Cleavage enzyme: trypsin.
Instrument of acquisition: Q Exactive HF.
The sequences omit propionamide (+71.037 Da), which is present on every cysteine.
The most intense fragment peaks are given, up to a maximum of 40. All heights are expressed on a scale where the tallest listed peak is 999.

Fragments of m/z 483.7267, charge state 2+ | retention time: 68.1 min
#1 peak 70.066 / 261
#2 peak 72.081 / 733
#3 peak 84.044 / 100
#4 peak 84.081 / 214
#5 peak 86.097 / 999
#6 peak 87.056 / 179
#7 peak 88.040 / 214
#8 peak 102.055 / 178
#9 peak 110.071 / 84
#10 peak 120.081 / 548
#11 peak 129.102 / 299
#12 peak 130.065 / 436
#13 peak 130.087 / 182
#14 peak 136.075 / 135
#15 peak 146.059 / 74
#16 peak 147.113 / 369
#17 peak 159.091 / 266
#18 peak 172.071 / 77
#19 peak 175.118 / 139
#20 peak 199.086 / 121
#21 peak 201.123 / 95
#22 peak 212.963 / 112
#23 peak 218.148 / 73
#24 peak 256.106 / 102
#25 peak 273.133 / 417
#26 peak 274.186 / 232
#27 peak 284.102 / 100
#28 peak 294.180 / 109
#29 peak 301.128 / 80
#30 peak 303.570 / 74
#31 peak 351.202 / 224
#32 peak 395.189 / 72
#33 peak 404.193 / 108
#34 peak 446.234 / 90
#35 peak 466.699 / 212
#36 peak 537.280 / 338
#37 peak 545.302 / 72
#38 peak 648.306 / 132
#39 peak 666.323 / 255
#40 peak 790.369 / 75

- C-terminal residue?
  That is lysine (K).

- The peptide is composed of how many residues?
  Peptide length = 7 residues.

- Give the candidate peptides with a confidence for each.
  * NWEWGFK	0.99

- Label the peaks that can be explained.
  120.081 [immonium F]; 273.133 [a2]; 147.113 [y1]; 537.280 [y4]; 129.102 [y1-H2O]; 159.091 [immonium W]; 666.323 [y5]; 351.202 [y3]; 84.081 [immonium K-NH3]; 130.087 [y1-NH3]; 87.056 [a1]; 102.055 [immonium E]; 648.306 [y5-H2O]; 294.180 [y2]; 284.102 [b2-NH3]; 84.044 [immonium E-H2O]; 301.128 [b2]

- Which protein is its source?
  Epoxide hydrolase 2 (EPHX2, F6QS88), residues 498 to 504.

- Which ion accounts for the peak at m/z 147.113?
  m/z 147.113 is labelled y1, which refers to the last residue (K), charge 1+.

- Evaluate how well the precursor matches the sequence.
  Since the calculated m/z is 483.7271, the error works out to -0.7 ppm.

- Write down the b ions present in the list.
  b2.